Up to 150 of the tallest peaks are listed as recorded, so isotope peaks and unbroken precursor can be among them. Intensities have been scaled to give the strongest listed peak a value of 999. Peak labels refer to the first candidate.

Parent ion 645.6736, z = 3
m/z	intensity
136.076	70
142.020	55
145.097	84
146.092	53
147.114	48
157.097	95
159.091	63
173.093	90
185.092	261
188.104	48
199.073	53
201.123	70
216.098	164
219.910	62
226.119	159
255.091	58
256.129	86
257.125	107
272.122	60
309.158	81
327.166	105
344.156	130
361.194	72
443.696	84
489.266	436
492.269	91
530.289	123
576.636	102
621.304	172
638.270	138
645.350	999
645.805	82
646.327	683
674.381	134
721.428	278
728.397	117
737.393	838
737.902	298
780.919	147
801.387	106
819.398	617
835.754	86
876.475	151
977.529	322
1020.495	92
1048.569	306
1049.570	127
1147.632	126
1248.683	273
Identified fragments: 147.114 [y1 +K] | 489.266 [y5] | 674.381 [y7 +GK] | 876.475 [y9 +TT] | 977.529 [y10 +T] | 1048.569 [y11 +A] | 1147.632 [y12 +V] | 1248.683 [y13 +T] | 737.393 [y15^2+ +PQ] | 780.919 [y16^2+ +S] | 173.093 [b2 +AT] | 728.397 [y15-18^2+] | 256.129 [b3-18] | 145.097 [a2] | 157.097 [internal-SP-28] | 185.092 [internal-SP] | 201.123 [internal-TV] | 226.119 [internal-PQ] | 309.158 [internal-PQT-18] | 327.166 [internal-PQT] | 1049.570 [y11 iso1]
First choice: ATTTSPQTVATTTGKPSASK
Chance of being right: 0.99
Not ruled out: none found
PTMs: none
Formula: C80H139N23O32
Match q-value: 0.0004
From protein: Zinc finger protein 280C (Znf280c, Q6P3Y5)
Residues: 566-585
Species: Mus musculus
Neutral mass: 1933.999 Da

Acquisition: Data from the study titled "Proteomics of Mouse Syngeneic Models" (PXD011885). The sample originates from Mus musculus. Lysis in 100 mM sodium carbonate; 20,000 g pellet as membrane fraction solubilised in RIPA; FASP digestion with trypsin/LysC; nano-LC C18 EASY-Spray column on Q Exactive, label-free (LFQ). Sample conditions: strain: 4T1; tumor type: breast cancer; extract: membrane-enriched fraction. Protein digestion was performed with trypsin. Peptides were fragmented with HCD and the spectra were recorded on Q Exactive.